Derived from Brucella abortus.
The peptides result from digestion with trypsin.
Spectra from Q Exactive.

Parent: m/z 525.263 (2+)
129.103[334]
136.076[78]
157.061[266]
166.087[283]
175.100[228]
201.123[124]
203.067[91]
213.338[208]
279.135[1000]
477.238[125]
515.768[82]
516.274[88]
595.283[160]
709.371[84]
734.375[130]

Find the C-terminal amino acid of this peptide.
That is tyrosine (Y).

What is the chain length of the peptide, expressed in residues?
It has 9 residues.

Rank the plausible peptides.
SDIEKPTPY
Reliability: 0.99

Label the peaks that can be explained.
136.08 [immonium Y]; 203.07 [b2]; 279.14 [y2]; 477.24 [y4]; 734.38 [y6]

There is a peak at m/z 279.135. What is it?
Peak m/z 279.135 -> y2: the last 2 residues (PY), charge 1+.

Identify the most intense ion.
The signal at m/z 279.135 is annotated y2: the last 2 residues (PY), charge 1+.

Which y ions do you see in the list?
y2, y4 and y6.